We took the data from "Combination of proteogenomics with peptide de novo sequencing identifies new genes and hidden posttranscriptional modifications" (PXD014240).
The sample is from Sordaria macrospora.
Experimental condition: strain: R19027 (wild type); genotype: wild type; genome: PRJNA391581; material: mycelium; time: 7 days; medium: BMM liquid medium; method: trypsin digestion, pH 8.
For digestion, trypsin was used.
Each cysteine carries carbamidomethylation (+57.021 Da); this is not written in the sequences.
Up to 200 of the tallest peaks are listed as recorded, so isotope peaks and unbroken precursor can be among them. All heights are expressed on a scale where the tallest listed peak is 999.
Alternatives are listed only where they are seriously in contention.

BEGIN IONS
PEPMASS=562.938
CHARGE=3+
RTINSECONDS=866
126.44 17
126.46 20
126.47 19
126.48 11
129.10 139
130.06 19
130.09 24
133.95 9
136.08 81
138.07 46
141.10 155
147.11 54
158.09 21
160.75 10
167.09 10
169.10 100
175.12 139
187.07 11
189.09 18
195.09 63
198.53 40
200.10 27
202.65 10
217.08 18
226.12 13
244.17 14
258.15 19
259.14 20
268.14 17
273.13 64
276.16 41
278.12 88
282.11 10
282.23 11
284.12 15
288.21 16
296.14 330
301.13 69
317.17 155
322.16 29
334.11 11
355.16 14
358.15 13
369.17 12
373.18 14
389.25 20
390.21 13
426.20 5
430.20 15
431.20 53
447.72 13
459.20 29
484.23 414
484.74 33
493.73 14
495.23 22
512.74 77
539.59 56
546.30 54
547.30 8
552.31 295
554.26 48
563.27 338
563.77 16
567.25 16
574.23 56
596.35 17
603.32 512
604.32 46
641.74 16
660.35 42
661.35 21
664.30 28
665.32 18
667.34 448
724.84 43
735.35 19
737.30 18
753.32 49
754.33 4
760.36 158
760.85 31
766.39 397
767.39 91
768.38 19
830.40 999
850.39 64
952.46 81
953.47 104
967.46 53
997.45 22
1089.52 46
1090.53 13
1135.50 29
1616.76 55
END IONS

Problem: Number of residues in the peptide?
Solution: 15 residues in total.

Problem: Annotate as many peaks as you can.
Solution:
mz,ion
175.12,y1
390.21,y3
546.30,y5
603.32,y6
766.39,y7
952.46,y8
1089.52,y9
169.10,b2
355.16,b4
735.35,b7
158.09,y1-NH3
373.18,y3-NH3
141.10,a2
284.12,internal PAD
430.20,internal ADKD
664.30,internal PADKDH
136.08,Imm-Y
547.30,y5 iso1
604.32,y6 iso1
767.39,y7 iso1
1090.53,y9 iso1

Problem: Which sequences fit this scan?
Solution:
1. APADKDHWYGGVQSR - confident

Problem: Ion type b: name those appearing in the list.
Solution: b2, b4 and b7.

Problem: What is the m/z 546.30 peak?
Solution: At m/z 546.30 the ion is y5, which denotes the last 5 residues (GVQSR), charge 1+.

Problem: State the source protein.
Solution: Peptidase A1 domain-containing protein (SMACR_07843, A0A8S8ZLD4), residues 399 to 413.